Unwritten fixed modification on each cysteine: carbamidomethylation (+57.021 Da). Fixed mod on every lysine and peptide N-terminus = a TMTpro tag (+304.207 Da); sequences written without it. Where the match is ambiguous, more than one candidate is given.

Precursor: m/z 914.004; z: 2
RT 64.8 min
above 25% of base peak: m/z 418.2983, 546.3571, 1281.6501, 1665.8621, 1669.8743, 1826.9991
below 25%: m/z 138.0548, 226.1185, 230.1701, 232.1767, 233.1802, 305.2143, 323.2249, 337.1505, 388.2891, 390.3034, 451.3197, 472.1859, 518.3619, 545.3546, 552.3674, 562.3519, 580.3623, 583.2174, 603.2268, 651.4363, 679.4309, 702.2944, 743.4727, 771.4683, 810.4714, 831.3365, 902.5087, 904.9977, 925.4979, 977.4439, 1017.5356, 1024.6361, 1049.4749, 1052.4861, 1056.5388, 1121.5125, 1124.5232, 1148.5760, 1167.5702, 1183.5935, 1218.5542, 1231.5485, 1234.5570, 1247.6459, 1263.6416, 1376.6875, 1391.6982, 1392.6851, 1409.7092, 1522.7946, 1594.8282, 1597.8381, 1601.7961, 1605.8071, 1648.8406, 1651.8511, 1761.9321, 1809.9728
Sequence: IQPQMDMVEK
Match confidence: near certain
Modifications: only the fixed ones
Formula: C67[13C]14H137N15[15N]4O23S2
Bond coverage: 8 of 9
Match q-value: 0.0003
Source protein: protein-ribulosamine 3-kinase (Fn3krp, F7F739)
Location: 699-708
Taxon: Rattus norvegicus
Order not fixed by the main ion series: P3-Q4
Peak annotations: int. QP 226.1185, tag ion 305.2143, a1+ 390.3034, b1+ 418.2983, y1+ 451.3197, int. PQMD 472.1859, a2+ 518.3619, b2+ 546.3571, y2-H2O+ 562.3519, y2+ 580.3623, int. PQMDM 603.2268, y3+ 679.4309, int. PQMDMV 702.2944, a4+ 743.4727, b4+ 771.4683, y4+ 810.4714, b5+ 902.5087, p-H2O++ 904.9977, y5+ 925.4979, b6+ 1017.5356, y6+ 1056.5388, b7+ 1148.5760, y7-NH3+ 1167.5702, b8+ 1247.6459, y8-H2O+ 1263.6416, y8+ 1281.6501, b9+ 1376.6875, y9-H2O+ 1391.6982, y9-NH3+ 1392.6851, y9+ 1409.7092, p+ 1826.9991

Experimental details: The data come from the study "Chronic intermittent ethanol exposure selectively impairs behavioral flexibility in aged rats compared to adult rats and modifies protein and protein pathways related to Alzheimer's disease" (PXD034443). The sample was sourced from Rattus norvegicus. Sample conditions: material: hippocampus; time: aged (70 weeks old at start); tmt mix: ethanol gavage and water gavage rats; fraction: 2. The proteins were cleaved with trypsin. The mass spectrometer used for acquisition was Q Exactive HF.